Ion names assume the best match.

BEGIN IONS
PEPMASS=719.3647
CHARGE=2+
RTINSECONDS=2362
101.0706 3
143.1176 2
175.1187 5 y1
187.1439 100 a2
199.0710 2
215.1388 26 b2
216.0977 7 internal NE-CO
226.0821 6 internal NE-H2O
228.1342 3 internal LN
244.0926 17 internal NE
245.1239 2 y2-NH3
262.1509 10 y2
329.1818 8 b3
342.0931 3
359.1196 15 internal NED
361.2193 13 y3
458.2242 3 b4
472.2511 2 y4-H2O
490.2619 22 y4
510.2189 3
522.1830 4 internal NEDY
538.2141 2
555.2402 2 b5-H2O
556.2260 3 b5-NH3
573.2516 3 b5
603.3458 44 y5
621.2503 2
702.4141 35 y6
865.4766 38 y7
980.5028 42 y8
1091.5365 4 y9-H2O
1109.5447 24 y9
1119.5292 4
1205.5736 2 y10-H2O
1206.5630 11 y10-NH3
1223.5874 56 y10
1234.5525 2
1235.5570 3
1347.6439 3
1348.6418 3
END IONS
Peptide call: TLNEDYVIEVSR
Match confidence: 99%
Monoisotopic mass: 1436.7147 Da; Explained intensity: 94%; Backbone bonds with an ion: 10 of 11; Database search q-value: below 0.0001; Neutral mass: 1436.715 Da; Order taken from the database: T1-L2

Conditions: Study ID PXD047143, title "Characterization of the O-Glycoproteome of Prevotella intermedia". The sample originates from Prevotella intermedia ATCC 25611 = DSM 20706. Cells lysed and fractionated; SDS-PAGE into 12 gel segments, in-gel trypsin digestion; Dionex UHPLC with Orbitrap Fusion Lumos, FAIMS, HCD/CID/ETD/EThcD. Digestion of the proteins employed trypsin. Spectra were acquired on Orbitrap Fusion Lumos.